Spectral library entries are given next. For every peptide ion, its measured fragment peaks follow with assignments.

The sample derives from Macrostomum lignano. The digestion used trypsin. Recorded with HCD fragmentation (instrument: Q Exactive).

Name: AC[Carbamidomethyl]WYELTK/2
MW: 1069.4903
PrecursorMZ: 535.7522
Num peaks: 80
101.071 65
102.055 49 imm. E
110.072 78
115.087 268
120.081 427
126.056 44
129.103 346 y1-H2O
130.066 49
130.087 158 y1-NH3
132.102 32
133.043 108 imm. C(cam)
136.076 190 imm. Y
141.066 31
141.103 41
143.082 39
143.118 69
147.113 236 y1
149.925 30
152.768 28
155.081 46
159.092 374 imm. W
169.098 40
170.027 46
173.129 40
175.119 38
177.102 38
183.148 28
197.129 51
198.022 62
201.124 39
204.081 179 a2
205.097 80
207.113 40
209.255 93
209.265 999
212.103 38
215.049 228
215.140 60
217.134 68
227.175 48
230.150 35 y2-H2O
232.075 265 b2
234.124 93
235.108 48
238.669 31
243.133 36
243.656 30
245.129 34
246.128 28
248.161 226 y2
258.145 47
261.159 32
262.119 219
263.102 30
265.118 50
277.118 40
293.113 138
302.150 740
305.128 56
316.128 41
319.122 114
322.155 221
325.388 30
326.170 35
333.156 95
347.117 38
350.151 146
361.244 186 y3
394.165 30
406.195 43 YEL internal
472.275 70 y4-H2O
473.397 32
479.193 177 WYE internal
490.287 132 y4
517.271 38
561.042 29
614.977 36
653.351 160 y5
822.414 34
839.430 189 y6
Confidence: high

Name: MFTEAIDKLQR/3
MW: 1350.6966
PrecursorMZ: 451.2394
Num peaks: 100
101.071 67 imm. Q
102.055 114 imm. E
103.055 52
104.053 369 imm. M
110.072 191
112.087 44 imm. R-NH3
113.071 55
116.071 48
120.081 999 imm. F
126.128 40
127.087 43
129.066 54
129.103 329
130.065 74
130.086 69
132.081 120
136.076 216
140.071 82
141.066 42
141.102 36
143.118 99
146.060 56
147.113 46
155.081 54
155.118 39
157.134 96
158.092 88 y1-NH3
159.092 55
159.113 426
166.087 149
168.066 44
169.097 38
169.134 118
171.113 36
173.129 96
174.056 145
175.119 544 y1
176.107 126
177.103 150
183.150 128
185.092 56
185.165 46
187.108 377
189.123 57
196.145 144
197.129 259
197.165 46
199.181 57
201.123 44
203.103 225
204.134 37
205.097 83
206.100 212
211.144 91
211.571 177
211.584 149
213.088 55
213.160 35
214.155 51
215.139 64
221.129 104
224.140 56
225.123 83
226.119 85
230.113 38
231.097 183
231.113 115
235.107 36
244.129 40
246.156 35
247.129 97
249.124 96
251.122 355 a2
263.139 74
265.155 294
271.177 42
271.202 39
286.152 35 y2-NH3
286.176 62
288.203 185
302.134 117 TEA internal
303.177 83 y2
360.153 50
362.230 46
382.210 35
416.262 135 y3
417.245 116
418.771 69
422.255 65 y7²⁺
441.755 70
527.330 76 y4-NH3
530.327 56
537.299 41 y9²⁺
544.358 174 y4
610.837 38 y10²⁺
625.330 36
659.380 254 y5
772.465 91 y6
843.500 71 y7
972.539 36 y8
Confidence: high